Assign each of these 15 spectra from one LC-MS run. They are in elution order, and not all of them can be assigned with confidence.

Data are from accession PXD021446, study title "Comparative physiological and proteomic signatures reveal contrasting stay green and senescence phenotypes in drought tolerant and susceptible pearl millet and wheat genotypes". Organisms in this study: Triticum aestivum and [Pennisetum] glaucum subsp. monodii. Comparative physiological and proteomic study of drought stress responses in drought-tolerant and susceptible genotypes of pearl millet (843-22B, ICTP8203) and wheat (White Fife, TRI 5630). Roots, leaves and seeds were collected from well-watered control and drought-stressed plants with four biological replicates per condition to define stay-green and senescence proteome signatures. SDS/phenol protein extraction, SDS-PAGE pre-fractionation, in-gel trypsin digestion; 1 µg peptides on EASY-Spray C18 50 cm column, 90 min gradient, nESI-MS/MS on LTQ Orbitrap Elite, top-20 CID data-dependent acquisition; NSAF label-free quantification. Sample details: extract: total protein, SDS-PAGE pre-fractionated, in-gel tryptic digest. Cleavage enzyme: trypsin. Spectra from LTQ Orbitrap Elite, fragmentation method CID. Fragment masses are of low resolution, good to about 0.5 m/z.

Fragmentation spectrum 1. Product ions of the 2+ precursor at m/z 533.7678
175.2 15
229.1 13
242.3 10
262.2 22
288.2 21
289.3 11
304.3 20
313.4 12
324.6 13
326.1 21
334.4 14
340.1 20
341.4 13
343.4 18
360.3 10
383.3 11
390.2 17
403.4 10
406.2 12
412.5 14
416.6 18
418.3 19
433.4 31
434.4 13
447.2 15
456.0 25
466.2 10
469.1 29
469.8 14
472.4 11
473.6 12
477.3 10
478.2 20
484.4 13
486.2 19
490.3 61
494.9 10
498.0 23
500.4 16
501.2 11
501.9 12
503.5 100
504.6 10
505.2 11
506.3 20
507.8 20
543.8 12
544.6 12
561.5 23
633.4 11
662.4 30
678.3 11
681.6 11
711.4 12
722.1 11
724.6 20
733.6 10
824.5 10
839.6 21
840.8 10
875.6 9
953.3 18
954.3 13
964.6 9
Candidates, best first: {"INDYQK(carb)SR": "probable, 85%"}
Precursor mass error: +0.7 ppm
Precursor neutral mass: 1065.521 Da
What each peak is:
175.2,y_1+
262.2,y_2+
326.1,b_3-NH3+
343.4,b_3+
433.4,y_3+
506.3,b_4+
561.5,y_4+
724.6,y_5+
839.6,y_6+
875.6,b_7-NH3+

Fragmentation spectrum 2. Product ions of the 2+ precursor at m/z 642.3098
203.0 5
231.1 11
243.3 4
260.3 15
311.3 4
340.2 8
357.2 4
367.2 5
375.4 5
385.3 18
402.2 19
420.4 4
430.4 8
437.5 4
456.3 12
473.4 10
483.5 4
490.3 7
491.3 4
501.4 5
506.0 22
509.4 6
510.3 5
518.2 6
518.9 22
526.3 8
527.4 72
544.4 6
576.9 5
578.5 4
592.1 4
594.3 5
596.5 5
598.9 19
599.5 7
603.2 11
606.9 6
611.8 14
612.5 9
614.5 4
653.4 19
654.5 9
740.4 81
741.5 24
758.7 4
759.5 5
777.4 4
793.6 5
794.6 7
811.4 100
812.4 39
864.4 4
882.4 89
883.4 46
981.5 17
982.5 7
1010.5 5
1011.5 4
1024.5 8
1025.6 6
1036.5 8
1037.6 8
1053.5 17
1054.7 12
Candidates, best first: {"TEK(carb)AASYDDIK": "probable, 90%"}
Precursor mass error: +0.7 ppm
Precursor neutral mass: 1282.605 Da
What each peak is:
231.1,b_2+
243.3,y_2-NH3+
260.3,y_2+
357.2,y_3-H2O+
375.4,y_3+
385.3,b_3-NH3+
402.2,b_3+
456.3,b_4-NH3+
473.4,b_4+
490.3,y_4+
526.3,b_5-H2O+
527.4,y_9++
544.4,b_5+
653.4,y_5+
654.5,y_5+ M+1
740.4,y_6+
741.5,y_6+ M+1
777.4,b_7-NH3+
811.4,y_7+
812.4,y_7+ M+1
864.4,y_8-H2O+
882.4,y_8+
883.4,y_8+ M+1
1024.5,b_9+
1025.6,b_9+ M+1
1036.5,y_9-NH3+
1053.5,y_9+
1054.7,y_9+ M+1

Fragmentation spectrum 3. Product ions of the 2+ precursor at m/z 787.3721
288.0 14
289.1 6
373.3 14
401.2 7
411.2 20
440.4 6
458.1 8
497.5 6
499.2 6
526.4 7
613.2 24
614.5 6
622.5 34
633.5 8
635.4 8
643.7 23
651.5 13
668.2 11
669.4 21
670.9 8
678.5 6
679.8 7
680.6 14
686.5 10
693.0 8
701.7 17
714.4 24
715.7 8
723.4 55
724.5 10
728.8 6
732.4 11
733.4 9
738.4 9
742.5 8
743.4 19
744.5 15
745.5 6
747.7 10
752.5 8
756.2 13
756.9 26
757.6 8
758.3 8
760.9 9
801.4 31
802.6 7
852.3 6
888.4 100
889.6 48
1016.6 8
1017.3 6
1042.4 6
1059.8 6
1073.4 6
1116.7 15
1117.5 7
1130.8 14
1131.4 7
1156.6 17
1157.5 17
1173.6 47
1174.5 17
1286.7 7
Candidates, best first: {"TADLGGK(carb)SSTSDYTK": "probable, 90%"}
Precursor mass error: +1.8 ppm
Precursor neutral mass: 1572.730 Da
What each peak is:
288.0,b_3+
373.3,a_4+
411.2,y_3+
440.4,b_5-H2O+
458.1,b_5+
497.5,b_6-H2O+
526.4,y_4+
613.2,y_5+
643.7,y_12++
668.2,b_7-H2O+
669.4,b_7-NH3+
686.5,b_7+
701.7,y_13++
714.4,y_6+
801.4,y_7+
802.6,y_7+ M+1
888.4,y_8+
1116.7,y_10+
1156.6,y_11-NH3+
1173.6,y_11+
1174.5,y_11+ M+1
1286.7,y_12+

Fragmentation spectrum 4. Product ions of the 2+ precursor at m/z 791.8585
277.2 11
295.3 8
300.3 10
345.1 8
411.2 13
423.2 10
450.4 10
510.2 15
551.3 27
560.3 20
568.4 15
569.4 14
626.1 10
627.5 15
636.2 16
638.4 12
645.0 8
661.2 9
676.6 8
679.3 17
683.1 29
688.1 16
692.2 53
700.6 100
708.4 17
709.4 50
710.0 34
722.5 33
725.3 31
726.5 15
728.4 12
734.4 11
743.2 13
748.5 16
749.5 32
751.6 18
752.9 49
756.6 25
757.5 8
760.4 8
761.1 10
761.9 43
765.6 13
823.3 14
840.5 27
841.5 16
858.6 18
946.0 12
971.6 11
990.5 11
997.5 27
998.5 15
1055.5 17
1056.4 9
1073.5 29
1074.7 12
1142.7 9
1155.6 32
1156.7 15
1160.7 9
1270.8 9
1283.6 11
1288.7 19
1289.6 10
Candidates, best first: {"AGK(carb)GAGTGGSASQSQEF": "probable, 85%"}
Precursor mass error: +0.3 ppm
Precursor neutral mass: 1581.702 Da
What each peak is:
277.2,y_2-H2O+
295.3,y_2+
300.3,b_3+
411.2,b_5-NH3+
423.2,y_3+
510.2,y_4+
568.4,b_7-H2O+
638.4,y_5+
645.0,b_15++
708.4,y_6-NH3+
709.4,b_16++
725.3,y_6+
726.5,y_6+ M+1
756.6,y_16++
840.5,b_11-H2O+
858.6,b_11+
997.5,y_10+
998.5,y_10+ M+1
1055.5,b_13-H2O+
1056.4,b_13-H2O+ M+1
1073.5,b_13+
1074.7,b_13+ M+1
1155.6,y_12+
1156.7,y_12+ M+1
1160.7,b_14+
1283.6,y_14+
1288.7,b_15+
1289.6,b_15+ M+1

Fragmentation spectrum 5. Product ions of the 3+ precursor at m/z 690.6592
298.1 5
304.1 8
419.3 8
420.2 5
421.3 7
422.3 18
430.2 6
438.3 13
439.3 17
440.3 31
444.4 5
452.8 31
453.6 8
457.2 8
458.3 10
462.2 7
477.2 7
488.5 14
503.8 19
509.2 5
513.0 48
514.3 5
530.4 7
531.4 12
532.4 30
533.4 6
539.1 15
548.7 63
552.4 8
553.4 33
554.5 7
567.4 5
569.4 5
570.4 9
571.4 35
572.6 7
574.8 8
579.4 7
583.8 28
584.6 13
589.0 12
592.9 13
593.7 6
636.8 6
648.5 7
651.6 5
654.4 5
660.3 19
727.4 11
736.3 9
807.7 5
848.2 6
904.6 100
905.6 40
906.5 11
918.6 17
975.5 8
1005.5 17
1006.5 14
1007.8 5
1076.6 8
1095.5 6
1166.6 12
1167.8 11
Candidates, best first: {"EEPK(carb)AEPEAAAPAEETTTR": "likely, 75%", "(carb)-EEPKAEPEAAAPAEETTTR": "unlikely, 10%"}
The site of the modification is ambiguous.
Precursor neutral mass: 2068.956 Da
What each peak is under the best match:
304.1,y_5++
452.8,y_8++
477.2,b_8++
488.5,y_9++
503.8,b_9-H2O++
509.2,b_4-H2O+
513.0,b_9++
548.7,b_10++
583.8,b_11++
727.4,b_6+
736.3,y_6+
904.6,y_8+
905.6,y_8+ M+1
975.5,y_9+
1095.5,b_10+
1166.6,b_11+

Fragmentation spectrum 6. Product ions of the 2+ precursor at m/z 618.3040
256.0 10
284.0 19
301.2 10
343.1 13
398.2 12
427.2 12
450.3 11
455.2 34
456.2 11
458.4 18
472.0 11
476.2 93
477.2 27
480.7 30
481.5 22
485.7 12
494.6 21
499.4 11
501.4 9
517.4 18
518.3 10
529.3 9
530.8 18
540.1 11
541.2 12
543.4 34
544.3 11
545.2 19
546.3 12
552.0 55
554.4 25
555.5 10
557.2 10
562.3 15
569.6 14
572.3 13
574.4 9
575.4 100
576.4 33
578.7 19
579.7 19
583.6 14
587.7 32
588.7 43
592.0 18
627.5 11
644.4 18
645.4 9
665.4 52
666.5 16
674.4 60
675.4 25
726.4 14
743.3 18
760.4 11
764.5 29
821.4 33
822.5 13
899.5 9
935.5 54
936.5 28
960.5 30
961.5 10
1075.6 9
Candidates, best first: {"K(carb)ENFVVRADD": "probable, 85%"}
Precursor mass error: -0.6 ppm
Precursor neutral mass: 1234.593 Da
What each peak is:
301.2,b_2+
398.2,b_3-NH3+
476.2,y_4+
477.2,y_4+ M+1
545.2,b_4-NH3+
552.0,b_9++
562.3,b_4+
575.4,y_5+
576.4,y_5+ M+1
674.4,y_6+
675.4,y_6+ M+1
760.4,b_6+
821.4,y_7+
822.5,y_7+ M+1
899.5,b_7-NH3+
935.5,y_8+
936.5,y_8+ M+1

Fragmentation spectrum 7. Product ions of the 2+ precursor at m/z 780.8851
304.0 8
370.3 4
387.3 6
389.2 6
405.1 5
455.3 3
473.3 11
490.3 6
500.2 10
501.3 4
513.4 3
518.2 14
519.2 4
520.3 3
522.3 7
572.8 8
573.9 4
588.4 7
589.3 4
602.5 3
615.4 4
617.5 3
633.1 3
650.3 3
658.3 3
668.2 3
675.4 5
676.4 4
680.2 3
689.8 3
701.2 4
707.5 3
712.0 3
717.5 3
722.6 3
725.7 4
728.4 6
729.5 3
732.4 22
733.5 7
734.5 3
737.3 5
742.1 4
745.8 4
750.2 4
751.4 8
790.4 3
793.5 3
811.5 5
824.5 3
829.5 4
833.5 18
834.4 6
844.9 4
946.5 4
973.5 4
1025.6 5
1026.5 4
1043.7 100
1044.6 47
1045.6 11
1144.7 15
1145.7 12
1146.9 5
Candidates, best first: {"MGDITPLTGSN(deam)GQIR": "confident, 99%"}
Precursor mass error: -3.7 ppm
Precursor neutral mass: 1559.756 Da
What each peak is:
304.0,b_3+
389.2,a_4+
473.3,y_4+
490.3,a_5+
500.2,b_5-H2O+
501.3,b_5-H2O+ M+1
518.2,b_5+
519.2,b_5+ M+1
522.3,y_10++
572.8,y_11++
588.4,y_5+
615.4,b_6+
658.3,y_6-NH3+
675.4,y_6+
728.4,b_7+
729.5,b_7+ M+1
732.4,y_7+
733.5,y_7+ M+1
811.5,b_8-H2O+
829.5,b_8+
833.5,y_8+
834.4,y_8+ M+1
946.5,y_9+
973.5,b_10+
1025.6,y_10-H2O+
1043.7,y_10+
1044.6,y_10+ M+1
1144.7,y_11+

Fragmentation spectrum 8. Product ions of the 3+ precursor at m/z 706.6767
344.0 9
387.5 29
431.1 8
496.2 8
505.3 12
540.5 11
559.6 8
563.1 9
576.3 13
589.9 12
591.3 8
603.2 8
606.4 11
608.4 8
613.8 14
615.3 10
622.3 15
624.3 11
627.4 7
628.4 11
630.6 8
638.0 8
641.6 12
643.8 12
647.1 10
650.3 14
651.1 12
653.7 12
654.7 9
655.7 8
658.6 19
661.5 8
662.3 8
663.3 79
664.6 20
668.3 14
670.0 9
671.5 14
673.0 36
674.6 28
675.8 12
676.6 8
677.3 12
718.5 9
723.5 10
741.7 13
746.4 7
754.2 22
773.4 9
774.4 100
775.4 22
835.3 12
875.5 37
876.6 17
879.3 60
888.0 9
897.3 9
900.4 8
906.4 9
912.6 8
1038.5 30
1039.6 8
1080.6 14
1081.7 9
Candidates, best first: {"DGK(carb)SYSTNLAYTPPEYLR": "unlikely, 20%", "(carb)-DGKSYSTNLAYTPPEYLR": "unlikely, 15%"}
The site of the modification is ambiguous.
Precursor neutral mass: 2117.008 Da
What each peak is under the best match:
431.1,b_4+
496.2,b_9-H2O++
505.3,b_9++
576.3,b_5-H2O+
622.3,b_11++
663.3,b_6-H2O+
673.0,b_12++
677.3,y_5+
774.4,y_6+
775.4,y_6+ M+1
875.5,y_7+
876.6,y_7+ M+1
879.3,b_8-NH3+
888.0,y_15++
1038.5,y_8+
1039.6,y_8+ M+1

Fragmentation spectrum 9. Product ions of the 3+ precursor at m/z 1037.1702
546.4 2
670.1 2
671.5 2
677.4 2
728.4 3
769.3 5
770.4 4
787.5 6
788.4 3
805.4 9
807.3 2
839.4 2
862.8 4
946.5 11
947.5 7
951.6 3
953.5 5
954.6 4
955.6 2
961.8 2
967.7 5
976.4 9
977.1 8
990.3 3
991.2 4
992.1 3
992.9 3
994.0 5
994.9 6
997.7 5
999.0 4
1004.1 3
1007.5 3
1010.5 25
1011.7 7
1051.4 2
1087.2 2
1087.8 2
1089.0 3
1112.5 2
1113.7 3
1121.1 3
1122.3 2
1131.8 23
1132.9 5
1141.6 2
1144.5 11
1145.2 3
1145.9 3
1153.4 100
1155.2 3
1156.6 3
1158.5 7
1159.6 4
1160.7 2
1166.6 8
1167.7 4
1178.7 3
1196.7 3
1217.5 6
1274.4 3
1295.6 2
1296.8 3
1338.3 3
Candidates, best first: {"VSTFELQPGGAAPLSSTEK(carb)GVGPQM(ox)SFDGR": "unlikely, 30%"}
Precursor neutral mass: 3108.489 Da
What each peak is:
677.4,b_6+
805.4,b_7+
953.5,y_8+
976.4,y_18++
1010.5,y_9+
1141.6,b_12-NH3+
1144.5,y_23-NH3++ or y_23-H2O++
1153.4,y_23++
1158.5,b_12+
1159.6,b_12+ M+1
1166.6,y_11+
1167.7,y_11+ M+1
1338.3,y_26++

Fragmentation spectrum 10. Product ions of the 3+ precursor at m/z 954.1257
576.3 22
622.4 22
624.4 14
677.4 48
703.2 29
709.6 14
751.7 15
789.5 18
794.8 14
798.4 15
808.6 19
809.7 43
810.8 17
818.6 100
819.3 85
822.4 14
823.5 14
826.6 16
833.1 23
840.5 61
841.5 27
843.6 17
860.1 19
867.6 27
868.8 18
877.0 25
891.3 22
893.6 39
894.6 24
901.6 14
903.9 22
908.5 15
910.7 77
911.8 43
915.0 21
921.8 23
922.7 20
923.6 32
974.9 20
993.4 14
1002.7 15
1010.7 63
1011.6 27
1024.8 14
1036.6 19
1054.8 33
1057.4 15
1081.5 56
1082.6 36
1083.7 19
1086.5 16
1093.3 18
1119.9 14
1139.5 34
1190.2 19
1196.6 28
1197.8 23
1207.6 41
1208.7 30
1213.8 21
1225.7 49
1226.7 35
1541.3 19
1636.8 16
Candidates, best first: {"QIFSEFSGGTK(carb)PVNEGEGLYTGTGDVK": "possible, 40%"}
Precursor neutral mass: 2859.355 Da
What each peak is:
576.3,y_6+
677.4,y_7+
818.6,y_16++
822.4,b_7-NH3+ or y_8-H2O+
823.5,y_8-NH3+
833.1,b_15++
840.5,y_8+
841.5,y_8+ M+1
903.9,y_17++
1010.7,y_10+
1036.6,b_10-H2O+
1054.8,b_10+ or y_21++
1139.5,y_11+
1196.6,y_12+
1207.6,b_11-H2O+
1208.7,b_11-H2O+ M+1
1225.7,b_11+
1226.7,b_11+ M+1

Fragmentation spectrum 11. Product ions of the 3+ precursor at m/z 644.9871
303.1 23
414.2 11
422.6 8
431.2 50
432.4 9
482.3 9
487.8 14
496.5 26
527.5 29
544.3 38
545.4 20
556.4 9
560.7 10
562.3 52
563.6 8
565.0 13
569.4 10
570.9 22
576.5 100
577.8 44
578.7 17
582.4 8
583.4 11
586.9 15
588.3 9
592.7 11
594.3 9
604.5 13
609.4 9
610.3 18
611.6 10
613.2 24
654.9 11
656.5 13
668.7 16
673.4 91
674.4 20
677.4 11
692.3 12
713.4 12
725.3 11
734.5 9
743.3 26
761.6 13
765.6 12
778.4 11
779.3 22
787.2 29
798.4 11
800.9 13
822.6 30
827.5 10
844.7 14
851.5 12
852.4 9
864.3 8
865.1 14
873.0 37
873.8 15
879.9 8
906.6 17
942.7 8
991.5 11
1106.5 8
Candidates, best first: {"TSTAFDGVYFK(carb)ELQQR": "probable, 90%"}
Precursor mass error: +0.9 ppm
Precursor neutral mass: 1931.939 Da
What each peak is:
303.1,y_2+
414.2,y_3-NH3+
431.2,y_3+
432.4,y_3+ M+1
544.3,y_4+
577.8,y_8++
673.4,y_5+
674.4,y_5+ M+1
713.4,y_11++
779.3,b_8+
822.6,y_13++
873.0,y_14++
879.9,b_15++
942.7,b_9+
991.5,y_7+

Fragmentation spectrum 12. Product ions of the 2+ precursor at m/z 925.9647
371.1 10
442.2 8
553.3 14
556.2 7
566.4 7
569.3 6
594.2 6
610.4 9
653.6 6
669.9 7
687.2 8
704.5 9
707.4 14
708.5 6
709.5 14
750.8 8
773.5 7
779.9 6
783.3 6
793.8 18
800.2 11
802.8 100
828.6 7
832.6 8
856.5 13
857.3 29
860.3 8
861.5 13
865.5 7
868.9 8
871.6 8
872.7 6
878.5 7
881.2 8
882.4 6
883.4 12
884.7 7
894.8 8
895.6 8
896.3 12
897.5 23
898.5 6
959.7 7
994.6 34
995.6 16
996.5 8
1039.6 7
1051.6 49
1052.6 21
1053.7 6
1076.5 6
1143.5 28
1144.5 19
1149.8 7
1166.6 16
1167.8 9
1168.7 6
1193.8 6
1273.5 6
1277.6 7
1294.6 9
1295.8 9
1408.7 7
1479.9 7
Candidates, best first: {"DMPVLQDGPPPGGFAPVR at M+1": "probable, 90%"}
Precursor neutral mass: 1849.915 Da (M+1 peak)
What each peak is:
371.1,y_3+
442.2,y_4+
556.2,b_5+
704.5,y_14++
783.3,y_8-NH3+
800.2,y_8+
802.8,y_16++
856.5,b_8+
897.5,y_9+
898.5,y_9+ M+1
994.6,y_10+
995.6,y_10+ M+1
1051.6,y_11+
1052.6,y_11+ M+1
1166.6,y_12+
1277.6,y_13-NH3+
1294.6,y_13+
1408.7,b_14+
1479.9,b_15+

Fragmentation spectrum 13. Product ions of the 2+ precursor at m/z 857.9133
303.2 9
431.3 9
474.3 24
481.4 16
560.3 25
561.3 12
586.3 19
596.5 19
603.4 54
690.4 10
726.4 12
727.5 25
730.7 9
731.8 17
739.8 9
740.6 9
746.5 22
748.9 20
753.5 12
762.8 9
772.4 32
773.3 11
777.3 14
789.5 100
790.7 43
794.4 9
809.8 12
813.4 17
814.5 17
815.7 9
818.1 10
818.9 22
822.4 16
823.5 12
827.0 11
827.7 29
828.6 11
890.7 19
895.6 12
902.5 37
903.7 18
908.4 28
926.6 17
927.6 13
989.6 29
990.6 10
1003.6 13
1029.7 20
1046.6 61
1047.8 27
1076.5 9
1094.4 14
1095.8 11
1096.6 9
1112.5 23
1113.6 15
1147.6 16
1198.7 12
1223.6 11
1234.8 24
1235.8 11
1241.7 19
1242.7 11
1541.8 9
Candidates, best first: {"AFFDSTGSLWEK(carb)QR": "probable, 90%"}
Precursor mass error: +0.6 ppm
Precursor neutral mass: 1713.812 Da
What each peak is:
303.2,y_2+
474.3,y_3+
481.4,b_4+
586.3,y_4-NH3+
603.4,y_4+
726.4,b_7+
748.9,y_12++
772.4,y_5-NH3+
773.3,y_5-NH3+ M+1
789.5,y_5+
790.7,y_5+ M+1
813.4,b_8+
902.5,y_6+
908.4,b_9-H2O+
926.6,b_9+
927.6,b_9+ M+1
989.6,y_7+
990.6,y_7+ M+1
1046.6,y_8+
1112.5,b_10+
1113.6,b_10+ M+1
1147.6,y_9+
1223.6,b_11-H2O+
1234.8,y_10+
1235.8,y_10+ M+1
1241.7,b_11+
1242.7,b_11+ M+1

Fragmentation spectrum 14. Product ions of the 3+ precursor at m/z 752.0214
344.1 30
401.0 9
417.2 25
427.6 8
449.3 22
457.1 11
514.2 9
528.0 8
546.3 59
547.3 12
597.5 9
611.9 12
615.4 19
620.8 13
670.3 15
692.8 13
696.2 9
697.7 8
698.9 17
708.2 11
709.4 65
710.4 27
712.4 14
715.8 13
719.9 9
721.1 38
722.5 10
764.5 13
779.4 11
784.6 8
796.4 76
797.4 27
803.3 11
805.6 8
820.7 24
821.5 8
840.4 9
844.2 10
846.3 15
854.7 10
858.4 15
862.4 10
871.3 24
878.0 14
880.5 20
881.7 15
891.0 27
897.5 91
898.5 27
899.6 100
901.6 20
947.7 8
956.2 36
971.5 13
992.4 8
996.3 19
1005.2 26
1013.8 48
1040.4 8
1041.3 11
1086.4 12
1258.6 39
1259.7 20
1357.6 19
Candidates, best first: {"DLDLGTNELDGDVTSYEK(carb)AR": "probable, 90%"}
Precursor mass error: +1.2 ppm
Precursor neutral mass: 2253.042 Da
What each peak is:
344.1,b_3+
417.2,y_3+
449.3,y_7++
457.1,b_4+
514.2,b_5+
546.3,y_4+
547.3,y_4+ M+1
615.4,b_6+
620.8,b_12-H2O++
698.9,y_12++
709.4,y_5+
710.4,y_5+ M+1
721.1,b_14-H2O++
764.5,b_15-H2O++
779.4,y_6-NH3+
796.4,y_6+
797.4,y_6+ M+1
820.7,y_14++
840.4,b_8-H2O+
858.4,b_8+
880.5,y_7-NH3+
897.5,y_7+
898.5,y_7+ M+1
899.6,y_16++
956.2,y_17++
971.5,b_9+
1005.2,b_18++
1013.8,y_18++
1040.4,b_19++
1086.4,b_10+
1258.6,b_12+
1259.7,b_12+ M+1
1357.6,b_13+

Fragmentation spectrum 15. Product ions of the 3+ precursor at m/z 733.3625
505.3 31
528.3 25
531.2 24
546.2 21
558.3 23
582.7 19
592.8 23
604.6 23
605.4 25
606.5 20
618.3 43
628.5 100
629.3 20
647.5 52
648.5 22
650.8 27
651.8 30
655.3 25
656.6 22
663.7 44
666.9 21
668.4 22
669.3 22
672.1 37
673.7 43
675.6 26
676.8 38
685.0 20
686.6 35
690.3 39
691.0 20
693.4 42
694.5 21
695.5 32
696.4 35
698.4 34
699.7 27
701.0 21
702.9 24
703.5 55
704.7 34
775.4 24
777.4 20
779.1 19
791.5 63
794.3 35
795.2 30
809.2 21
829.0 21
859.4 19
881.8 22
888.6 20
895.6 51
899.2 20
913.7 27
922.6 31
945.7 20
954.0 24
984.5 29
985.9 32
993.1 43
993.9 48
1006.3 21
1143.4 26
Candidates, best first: {"AVDLFNSASEEIQGK(carb)IDYR": "unlikely, 15%", "AVDLFNSASEELQGK(carb)IDYR": "unlikely, 15%"}
Leucine and isoleucine cannot be told apart here.
Precursor neutral mass: 2197.066 Da
What each peak is under the best match:
528.3,b_5-H2O+
546.2,b_5+
582.7,b_11++ or y_9++
647.5,y_10++
676.8,y_17+++
691.0,y_11++
702.9,b_13++
777.4,y_6-NH3+
794.3,y_6+
922.6,y_7+